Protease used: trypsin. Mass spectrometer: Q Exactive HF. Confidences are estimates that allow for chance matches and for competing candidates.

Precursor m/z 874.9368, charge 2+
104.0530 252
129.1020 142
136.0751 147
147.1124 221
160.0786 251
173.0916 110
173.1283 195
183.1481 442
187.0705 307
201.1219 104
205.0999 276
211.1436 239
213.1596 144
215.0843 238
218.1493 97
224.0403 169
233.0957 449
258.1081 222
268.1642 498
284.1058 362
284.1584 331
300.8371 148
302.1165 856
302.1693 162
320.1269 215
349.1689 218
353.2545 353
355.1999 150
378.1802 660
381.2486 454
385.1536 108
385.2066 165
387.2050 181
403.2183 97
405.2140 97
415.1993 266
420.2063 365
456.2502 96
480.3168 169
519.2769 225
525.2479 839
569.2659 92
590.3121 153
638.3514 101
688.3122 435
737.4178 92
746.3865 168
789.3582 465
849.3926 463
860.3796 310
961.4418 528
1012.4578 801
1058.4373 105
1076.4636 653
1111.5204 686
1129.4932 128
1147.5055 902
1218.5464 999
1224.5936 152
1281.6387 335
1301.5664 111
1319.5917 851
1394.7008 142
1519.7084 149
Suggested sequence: GEAPLGIVYGSDAVASDK (near certain)
Modified residues: none
Molecular formula: C76H121N19O28
Calculated mass: 1747.8628 Da
Error: -2.2 ppm
Intensity explained: 33%
Bonds covered: 13 of 17
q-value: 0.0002
Ion assignments: {"y1": 147.1124, "y3": 349.1689, "y4": 420.2063, "y5": 519.2769, "y6": 590.3121, "y9": 849.3926, "y10": 1012.4578, "y11": 1111.5204, "y12": 1224.5936, "y13": 1281.6387, "y14": 1394.7008, "y15 2+": 746.3865, "b2": 187.0705, "b3": 258.1081, "b7": 638.3514, "b8": 737.4178, "y1-H2O": 129.1020, "y7-NH3": 688.3122, "internal PLG": 268.1642, "internal PLGI": 381.2486, "internal PLGIV": 480.3168, "immonium Y": 136.0751}